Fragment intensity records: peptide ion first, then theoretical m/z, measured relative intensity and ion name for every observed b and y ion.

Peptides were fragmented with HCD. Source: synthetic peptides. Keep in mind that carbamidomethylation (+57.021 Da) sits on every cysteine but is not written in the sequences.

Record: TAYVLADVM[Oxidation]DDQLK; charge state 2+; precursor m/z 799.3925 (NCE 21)
[147.113, 0.080] "y1",
[173.092, 0.080] "b2",
[260.197, 0.080] "y2",
[336.155, 0.670] "b3",
[388.255, 0.040] "y3",
[435.224, 0.640] "b4",
[503.282, 0.080] "y4",
[548.308, 0.380] "b5",
[582.284, 0.110] "y10++",
[618.309, 0.090] "y5",
[619.345, 0.250] "b6",
[631.818, 0.100] "y11++",
[713.350, 0.420] "y12++",
[734.372, 0.100] "b7",
[765.345, 0.250] "y6",
[833.440, 0.080] "b8",
[864.413, 0.200] "y7",
[979.440, 0.640] "y8",
[1050.477, 1.000] "y9",
[1095.503, 0.010] "b10",
[1163.561, 0.800] "y10",
[1210.530, 0.020] "b11",
[1262.630, 0.210] "y11",
[1338.588, 0.020] "b12",
[1425.693, 0.040] "y12",
[1451.672, 0.040] "b13"

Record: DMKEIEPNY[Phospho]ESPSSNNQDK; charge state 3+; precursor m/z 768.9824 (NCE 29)
[147.113, 0.050] "y1",
[262.140, 0.030] "y2",
[375.170, 0.030] "b3",
[445.204, 0.750] "y8++",
[488.720, 0.160] "y9++",
[504.212, 0.140] "b4",
[600.736, 0.230] "b9++",
[617.296, 0.230] "b5",
[618.284, 0.110] "y5",
[705.316, 0.220] "y6",
[746.339, 0.460] "b6",
[780.304, 0.480] "y13++",
[792.348, 0.260] "y7",
[844.825, 0.030] "y14++",
[889.401, 1.000] "y8",
[957.435, 0.100] "b8",
[976.433, 0.400] "y9",
[1029.936, 0.050] "y17++",
[1105.476, 0.130] "y10",
[1200.464, 0.070] "b9",
[1329.507, 0.080] "b10",
[1348.505, 0.020] "y11",
[1416.539, 0.090] "b11"

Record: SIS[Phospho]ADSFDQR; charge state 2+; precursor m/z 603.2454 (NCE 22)
[175.119, 0.050] "y1",
[201.123, 0.430] "b2",
[303.178, 0.240] "y2",
[368.122, 0.140] "b3",
[418.204, 0.110] "y3",
[439.159, 0.010] "b4",
[503.187, 0.040] "y8++",
[559.729, 0.050] "y9++",
[565.273, 0.140] "y4",
[641.218, 0.030] "b6",
[652.305, 0.310] "y5",
[767.332, 0.410] "y6",
[838.369, 0.210] "y7",
[903.313, 0.040] "b8",
[1005.367, 1.000] "y8"

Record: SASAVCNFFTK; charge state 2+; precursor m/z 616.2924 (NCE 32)
[147.113, 0.150] "y1",
[159.076, 0.540] "b2",
[246.108, 0.190] "b3",
[248.160, 0.140] "y2",
[317.146, 0.130] "b4",
[395.229, 0.180] "y3",
[408.689, 0.040] "y6++",
[416.214, 0.020] "b5",
[458.223, 0.120] "y7++",
[542.297, 0.100] "y4",
[656.340, 0.190] "y5",
[816.371, 1.000] "y6",
[915.439, 0.590] "y7",
[986.476, 0.250] "y8",
[1073.508, 0.410] "y9"

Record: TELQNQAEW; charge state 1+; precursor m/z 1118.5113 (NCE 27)
[205.097, 0.100] "y1",
[231.098, 0.470] "b2",
[344.182, 0.290] "b3",
[405.177, 0.100] "y3",
[472.240, 0.460] "b4",
[533.235, 0.260] "y4",
[586.283, 0.660] "b5",
[647.278, 0.360] "y5",
[714.342, 1.000] "b6",
[775.337, 0.130] "y6",
[785.379, 0.860] "b7",
[888.421, 0.190] "y7",
[914.421, 0.560] "b8"

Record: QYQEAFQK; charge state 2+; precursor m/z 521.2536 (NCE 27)
[147.113, 0.390] "y1",
[275.171, 0.290] "y2",
[292.129, 0.320] "b2",
[375.693, 0.190] "y6++",
[422.240, 0.520] "y3",
[457.224, 0.070] "y7++",
[493.277, 0.770] "y4",
[622.320, 1.000] "y5",
[750.378, 0.800] "y6",
[913.441, 0.220] "y7"

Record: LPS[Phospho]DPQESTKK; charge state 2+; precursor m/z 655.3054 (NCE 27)
[147.113, 0.170] "y1",
[211.144, 0.180] "b2",
[275.208, 0.050] "y2",
[376.255, 0.060] "y3",
[378.142, 0.140] "b3",
[409.224, 0.260] "y7++",
[463.287, 0.170] "y4",
[466.738, 0.060] "y8++",
[493.169, 0.520] "b4",
[592.330, 0.090] "y5",
[598.763, 0.460] "y10++",
[718.281, 0.040] "b6",
[817.441, 1.000] "y7",
[847.323, 0.080] "b7",
[932.468, 0.230] "y8",
[1099.467, 0.260] "y9",
[1163.498, 0.090] "b10"

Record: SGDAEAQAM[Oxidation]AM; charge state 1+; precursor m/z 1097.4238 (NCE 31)
[260.088, 0.540] "b3",
[331.125, 0.720] "b4",
[368.131, 0.420] "y3",
[439.168, 0.360] "y4",
[460.167, 0.880] "b5",
[531.205, 1.000] "b6",
[567.227, 0.260] "y5",
[659.263, 0.690] "b7",
[730.300, 0.930] "b8"

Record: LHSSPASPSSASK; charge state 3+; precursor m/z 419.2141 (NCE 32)
[147.113, 0.110] "y1",
[234.145, 0.220] "y2",
[251.150, 0.600] "b2",
[261.637, 0.130] "b5++",
[288.653, 0.640] "y6++",
[297.156, 0.040] "b6++",
[305.182, 0.120] "y3",
[332.169, 0.050] "y7++",
[338.182, 0.160] "b3",
[340.672, 0.040] "b7++",
[389.198, 0.070] "b8++",
[392.214, 0.290] "y4",
[416.214, 0.010] "y9++",
[425.214, 0.560] "b4",
[479.246, 0.650] "y5",
[522.267, 0.040] "b5",
[576.299, 1.000] "y6",
[593.304, 0.370] "b6",
[663.331, 0.270] "y7",
[680.336, 0.040] "b7",
[734.368, 0.020] "y8"